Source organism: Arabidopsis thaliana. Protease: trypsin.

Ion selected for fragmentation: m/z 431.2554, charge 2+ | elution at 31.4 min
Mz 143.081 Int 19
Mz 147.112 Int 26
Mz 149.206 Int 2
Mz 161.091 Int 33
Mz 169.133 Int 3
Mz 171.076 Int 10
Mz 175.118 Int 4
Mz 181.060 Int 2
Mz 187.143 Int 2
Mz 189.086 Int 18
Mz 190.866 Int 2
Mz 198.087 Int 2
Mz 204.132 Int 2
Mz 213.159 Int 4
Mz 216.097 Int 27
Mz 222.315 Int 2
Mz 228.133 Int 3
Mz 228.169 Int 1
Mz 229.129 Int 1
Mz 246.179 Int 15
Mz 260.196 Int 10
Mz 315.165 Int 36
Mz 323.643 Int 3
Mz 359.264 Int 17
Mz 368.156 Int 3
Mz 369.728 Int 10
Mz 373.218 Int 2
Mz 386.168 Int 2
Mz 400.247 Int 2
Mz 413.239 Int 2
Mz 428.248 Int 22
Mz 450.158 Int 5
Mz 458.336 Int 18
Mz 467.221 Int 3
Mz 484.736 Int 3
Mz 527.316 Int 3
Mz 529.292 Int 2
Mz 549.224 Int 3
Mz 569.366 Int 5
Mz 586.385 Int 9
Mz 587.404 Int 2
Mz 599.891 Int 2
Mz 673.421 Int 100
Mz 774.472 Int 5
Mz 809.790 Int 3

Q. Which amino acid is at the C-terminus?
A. That is lysine (K).

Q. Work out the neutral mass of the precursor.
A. The value is 860.496 Da, the product of (m/z − 1.00728) and 2.

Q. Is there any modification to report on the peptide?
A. Modifications to report: none.

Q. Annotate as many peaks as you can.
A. 147.112 [y(1) +K] | 246.179 [y(2) +V] | 359.264 [y(3) +L] | 458.336 [y(4) +V] | 586.385 [y(5) +Q] | 673.421 [y(6) +S] | 774.472 [y(7) +T] | 189.086 [b(2) +ST] | 228.169 [y(2)-H2O] | 569.366 [y(5)-NH3] | 171.076 [b(2)-H2O] | 386.168 [b(4)-H2O] | 161.091 [a(2)] | 198.087 [internal SQ-H2O] | 213.159 [internal VL] | 216.097 [internal SQ] | 228.133 [internal QV] | 315.165 [internal SQV] | 428.248 [internal SQVL]

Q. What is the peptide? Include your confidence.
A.
  STSQVLVK	high, 99%